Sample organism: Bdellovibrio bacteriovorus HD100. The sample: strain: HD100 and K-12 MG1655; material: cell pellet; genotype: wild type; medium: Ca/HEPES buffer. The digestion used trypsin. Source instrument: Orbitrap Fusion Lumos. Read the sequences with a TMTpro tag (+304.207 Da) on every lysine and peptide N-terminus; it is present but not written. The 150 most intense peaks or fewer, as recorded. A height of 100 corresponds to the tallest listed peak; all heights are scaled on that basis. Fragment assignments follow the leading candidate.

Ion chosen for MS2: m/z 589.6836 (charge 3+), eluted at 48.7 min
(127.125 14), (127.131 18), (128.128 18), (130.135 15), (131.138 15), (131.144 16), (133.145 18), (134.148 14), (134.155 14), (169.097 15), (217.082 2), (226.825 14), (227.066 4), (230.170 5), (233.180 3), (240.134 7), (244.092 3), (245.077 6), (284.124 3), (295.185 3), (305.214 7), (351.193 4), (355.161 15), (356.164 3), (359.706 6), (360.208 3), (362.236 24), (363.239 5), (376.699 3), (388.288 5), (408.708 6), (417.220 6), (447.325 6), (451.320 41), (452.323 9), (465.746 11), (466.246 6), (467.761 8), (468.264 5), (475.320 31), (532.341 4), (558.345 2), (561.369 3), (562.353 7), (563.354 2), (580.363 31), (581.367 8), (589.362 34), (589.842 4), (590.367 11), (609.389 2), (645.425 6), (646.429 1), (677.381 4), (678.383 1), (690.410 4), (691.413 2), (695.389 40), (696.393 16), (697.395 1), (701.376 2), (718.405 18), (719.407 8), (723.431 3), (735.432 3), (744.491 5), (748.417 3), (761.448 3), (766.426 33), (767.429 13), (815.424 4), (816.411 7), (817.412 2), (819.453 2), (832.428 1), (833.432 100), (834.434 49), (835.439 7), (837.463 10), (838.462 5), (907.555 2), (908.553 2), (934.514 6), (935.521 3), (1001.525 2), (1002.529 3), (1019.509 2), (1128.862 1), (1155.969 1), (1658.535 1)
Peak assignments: y1 +K = 451.320, y3 +GT = 609.389, y4 +N = 723.431, b1 +G = 362.236, b3 +AV = 532.341, b4 +I = 645.425, b5 +V = 744.491, b6 +Y = 907.555, cleaved tag = 305.214, tag reporter = 127.125, tag reporter = 127.131, tag reporter = 128.128, tag reporter = 130.135, tag reporter = 131.138, tag reporter = 131.144, tag reporter = 133.145, tag reporter = 134.148, tag reporter = 134.155, b1 isotope = 363.239, y1 isotope = 452.323, b4 isotope = 646.429, b6 isotope = 908.553
Match: GAVIVYHNGTK (confidence 99%)
Formula: C68[13C]14H133N17[15N]4O21 | Calculated monoisotopic mass: 1766.0336 Da | Matched intensity: 29% | Protein: Peptidase C39-like domain-containing protein (Bd1053, Q6MP16) | Location: 318-328 | Observed mass: 1766.029 Da
Probable second peptide in the scan: GLNEDPAADEK, charge 3, m/z 589.65; its peaks: b2 = 475.320, y2 = 580.363, b3 = 589.362, y3 = 695.389, b4 = 718.405, y4 = 766.426, b5 = 833.432, y5 = 837.463, y6 = 934.514, b7 = 1001.525